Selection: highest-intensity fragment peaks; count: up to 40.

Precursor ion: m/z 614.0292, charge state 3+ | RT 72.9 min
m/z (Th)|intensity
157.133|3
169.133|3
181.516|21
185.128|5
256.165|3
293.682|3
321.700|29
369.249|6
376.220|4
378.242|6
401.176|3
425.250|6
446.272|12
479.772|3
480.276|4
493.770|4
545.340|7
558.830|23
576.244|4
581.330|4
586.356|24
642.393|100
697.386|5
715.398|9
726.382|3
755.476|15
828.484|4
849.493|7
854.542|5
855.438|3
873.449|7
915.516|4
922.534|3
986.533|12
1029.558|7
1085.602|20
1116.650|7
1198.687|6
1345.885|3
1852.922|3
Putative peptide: YKLYGTFLVIPVGLTR (prob. 0.90)
Modified residues: none
Mass error: -0.0 ppm
Matched intensity: 58%
Precursor neutral mass: 1839.066 Da
Order not shown by the fragments: Y1-T6, G13-R16
Peak assignments:
642.39  y6
321.70  y6++
1085.60  b9
755.48  y7
986.53  b8
446.27  y4
545.34  y5
873.45  b7
378.24  y7++
1198.69  b10
854.54  y8
493.77  b8++
855.44  b7-H2O
726.38  b6

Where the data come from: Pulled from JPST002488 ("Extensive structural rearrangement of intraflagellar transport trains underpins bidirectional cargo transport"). Taxonomy: Chlamydomonas reinhardtii. Protease used: trypsin. Acquisition instrument: Orbitrap Eclipse.